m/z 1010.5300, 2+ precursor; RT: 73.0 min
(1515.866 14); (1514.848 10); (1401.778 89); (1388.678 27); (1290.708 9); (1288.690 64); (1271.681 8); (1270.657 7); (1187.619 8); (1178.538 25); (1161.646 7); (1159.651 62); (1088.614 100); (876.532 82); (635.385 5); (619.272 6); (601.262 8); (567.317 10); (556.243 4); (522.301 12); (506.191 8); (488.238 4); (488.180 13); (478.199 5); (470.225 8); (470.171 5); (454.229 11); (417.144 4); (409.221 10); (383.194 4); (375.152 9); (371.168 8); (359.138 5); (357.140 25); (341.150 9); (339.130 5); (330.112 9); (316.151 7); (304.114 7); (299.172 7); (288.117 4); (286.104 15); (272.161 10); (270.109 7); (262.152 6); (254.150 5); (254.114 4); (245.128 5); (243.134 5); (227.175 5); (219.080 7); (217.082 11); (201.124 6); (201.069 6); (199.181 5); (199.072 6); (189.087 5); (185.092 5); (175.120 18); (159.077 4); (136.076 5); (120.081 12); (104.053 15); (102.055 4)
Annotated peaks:
imm E 102.055
imm M 104.053
imm F 120.081
int. SA 159.077
y1 175.120
int. SE-CO 189.087
int. SE-H2O 199.072
int. II-CO 199.181
b2-H2O 201.069
int. SE 217.082
b2 219.080
int. II 227.175
int. IE 243.134
y2-NH3 245.128
int. SAI-H2O 254.150
y2 262.152
int. PDG 270.109
int. SAI 272.161
int. SES-H2O 286.104
int. ESA 288.117
int. SES 304.114
b3-H2O 330.112
int. SESA 375.152
y3 409.221
b4-H2O 417.144
int. PDGAL 454.229
a5 478.199
b5-H2O 488.180
b5 506.191
y4 522.301
int. PDGALI 567.317
b6-H2O 601.262
b6 619.272
y5 635.385
y8 876.532
y10 1088.614
y11 1159.651
y12 1288.690
y13 1401.778
y14 1514.848
First choice: MSESAIIEAPDGALIIFSR (99%)
Modifications: none
Formula: C89H146N22O29S
Error: +5.3 ppm
Bond coverage: 12 of 18
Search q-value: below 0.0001
Precursor neutral mass: 2019.045 Da
Stretches of unproven order: M1-S2, E3-A5, P10-D11, G12-L14

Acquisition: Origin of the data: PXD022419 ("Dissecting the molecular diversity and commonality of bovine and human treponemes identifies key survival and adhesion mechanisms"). Proteolysis: trypsin. MS used: Q Exactive.